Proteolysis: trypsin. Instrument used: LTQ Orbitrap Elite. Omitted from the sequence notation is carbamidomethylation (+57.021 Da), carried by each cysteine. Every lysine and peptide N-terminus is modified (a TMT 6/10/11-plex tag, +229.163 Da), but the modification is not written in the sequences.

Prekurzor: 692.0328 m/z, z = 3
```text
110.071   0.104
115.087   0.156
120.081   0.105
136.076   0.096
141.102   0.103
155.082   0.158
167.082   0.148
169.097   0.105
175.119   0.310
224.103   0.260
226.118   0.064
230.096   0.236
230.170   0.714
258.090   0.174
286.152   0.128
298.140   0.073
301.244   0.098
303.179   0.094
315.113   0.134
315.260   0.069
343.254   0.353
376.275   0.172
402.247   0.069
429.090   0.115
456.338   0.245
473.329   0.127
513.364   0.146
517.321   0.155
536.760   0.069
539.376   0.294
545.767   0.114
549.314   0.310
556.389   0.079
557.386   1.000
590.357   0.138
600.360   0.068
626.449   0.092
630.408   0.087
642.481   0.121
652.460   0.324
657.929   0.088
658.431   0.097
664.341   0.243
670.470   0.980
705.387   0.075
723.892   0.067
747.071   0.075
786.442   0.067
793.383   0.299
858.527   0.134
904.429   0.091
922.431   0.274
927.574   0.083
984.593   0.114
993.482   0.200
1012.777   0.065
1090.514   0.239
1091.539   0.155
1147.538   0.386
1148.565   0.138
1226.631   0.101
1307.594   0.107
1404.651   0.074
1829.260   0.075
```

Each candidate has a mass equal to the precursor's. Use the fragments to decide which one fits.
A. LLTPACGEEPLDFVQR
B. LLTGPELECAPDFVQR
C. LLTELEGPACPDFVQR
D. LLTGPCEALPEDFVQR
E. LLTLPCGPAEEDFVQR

The peptide is LLTLPCGPAEEDFVQR (E). Per candidate, the matched b and y ions number 8 for A, 8 for B, 8 for C, 9 for D and 14 for E.

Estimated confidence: 99%
Ion assignments: b3 (557.386); b4 (670.470); tag ion (230.170); y10 (1147.538); b1 (343.254); b4-H2O (652.460); y1 (175.119); y4 (549.314); y6 (793.383); b3-H2O (539.376); y7 (922.431); b2 (456.338); y5 (664.341); y9 (1090.514); internal-PC-CO (230.096); internal-PC (258.090); internal-GP (155.082); internal-PCG (315.113); y2-NH3 (286.152); y9^2+ (545.767); F immonium (120.081); internal-PA (169.097); internal-PA-CO (141.102); y2 (303.179); internal-PAE (298.140); y3 (402.247); a1 (315.260); y9-H2O^2+ (536.760); internal-GPA (226.118)